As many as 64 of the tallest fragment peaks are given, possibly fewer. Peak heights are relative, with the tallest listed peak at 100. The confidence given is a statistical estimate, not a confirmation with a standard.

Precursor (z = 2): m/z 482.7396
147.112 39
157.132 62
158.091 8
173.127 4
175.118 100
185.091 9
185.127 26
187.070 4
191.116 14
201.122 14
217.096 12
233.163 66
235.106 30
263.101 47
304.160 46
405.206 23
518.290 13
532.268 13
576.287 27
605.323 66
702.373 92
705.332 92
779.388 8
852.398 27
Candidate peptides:
- FDPSLTQ(+0.98)R	secure, 99%
Elemental formula: C42H65N11O15
Monoisotopic mass: 963.4662 Da
Precursor error: -1.6 ppm
Matched intensity: 54%
Protein: Alpha-2-antiplasmin (SERPINF2, P08697)
Protein's organism: Homo sapiens
Observed mass: 963.465 Da
Peak identities: y_1-NH3 158.091, SL-CO internal 173.127, y_1 175.118, PS internal 185.091, SL internal 201.122, a_2 235.106, b_2 263.101, y_2 304.160, y_3 405.206, y_4 518.290, y_5 605.323, y_6 702.373

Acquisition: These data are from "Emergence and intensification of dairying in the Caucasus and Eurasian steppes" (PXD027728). Species: Homo sapiens. Sample conditions: material: dental calculus. Protein cleavage by trypsin. Data were collected on Q Exactive.